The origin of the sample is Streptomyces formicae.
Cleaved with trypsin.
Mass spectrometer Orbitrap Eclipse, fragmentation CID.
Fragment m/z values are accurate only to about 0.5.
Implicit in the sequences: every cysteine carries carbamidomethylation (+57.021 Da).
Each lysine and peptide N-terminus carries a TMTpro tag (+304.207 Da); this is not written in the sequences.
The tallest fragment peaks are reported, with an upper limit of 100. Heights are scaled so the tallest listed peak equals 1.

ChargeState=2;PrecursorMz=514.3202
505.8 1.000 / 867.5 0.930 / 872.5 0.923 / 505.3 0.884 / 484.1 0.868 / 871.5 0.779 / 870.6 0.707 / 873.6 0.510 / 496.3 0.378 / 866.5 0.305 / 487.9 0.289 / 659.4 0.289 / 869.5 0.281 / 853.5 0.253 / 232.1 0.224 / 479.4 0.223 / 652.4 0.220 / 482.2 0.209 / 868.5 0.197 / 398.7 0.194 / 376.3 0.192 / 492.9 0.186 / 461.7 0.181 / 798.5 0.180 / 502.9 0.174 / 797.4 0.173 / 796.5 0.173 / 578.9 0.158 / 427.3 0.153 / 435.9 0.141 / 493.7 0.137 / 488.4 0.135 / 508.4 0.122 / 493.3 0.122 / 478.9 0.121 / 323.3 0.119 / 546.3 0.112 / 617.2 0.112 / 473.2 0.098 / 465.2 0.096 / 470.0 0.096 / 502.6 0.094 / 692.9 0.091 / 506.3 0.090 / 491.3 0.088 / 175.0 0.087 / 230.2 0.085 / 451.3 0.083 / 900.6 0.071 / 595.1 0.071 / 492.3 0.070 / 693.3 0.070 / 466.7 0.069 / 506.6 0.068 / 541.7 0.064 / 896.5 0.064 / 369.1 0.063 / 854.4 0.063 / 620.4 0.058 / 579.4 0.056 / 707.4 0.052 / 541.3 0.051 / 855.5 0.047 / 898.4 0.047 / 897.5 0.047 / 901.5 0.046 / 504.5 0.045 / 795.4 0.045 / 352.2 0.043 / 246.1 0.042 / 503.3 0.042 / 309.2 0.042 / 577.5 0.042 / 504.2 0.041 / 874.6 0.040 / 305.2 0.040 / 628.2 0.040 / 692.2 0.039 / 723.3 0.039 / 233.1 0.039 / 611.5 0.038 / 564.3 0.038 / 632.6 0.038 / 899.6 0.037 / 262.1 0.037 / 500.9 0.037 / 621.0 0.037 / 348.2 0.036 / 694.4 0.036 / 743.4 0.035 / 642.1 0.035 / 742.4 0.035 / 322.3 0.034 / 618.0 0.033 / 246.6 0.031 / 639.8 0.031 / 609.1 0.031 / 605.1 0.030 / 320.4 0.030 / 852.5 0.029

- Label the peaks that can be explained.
  175.0 y1, 232.1 y2, 369.1 y3, 482.2 y4, 652.4 y6, 376.3 b1, 546.3 b3, 659.4 b4, 796.5 b5, 853.5 b6, 352.2 y3-NH3, 348.2 a1, 505.3 p-H2O^2, 854.4 b6 isotope

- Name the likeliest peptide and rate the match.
  AGLLHGR
Estimated probability: 99%

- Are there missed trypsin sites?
  Zero missed sites.

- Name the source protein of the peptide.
  Uncharacterized protein (KY5_0756, A0A291Q2T0), residues 173 to 179.

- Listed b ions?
  b1, b3, b4, b5 and b6.

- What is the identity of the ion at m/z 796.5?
  Peak m/z 796.5 -> b5: the first 5 residues (AGLLH), charge 1+.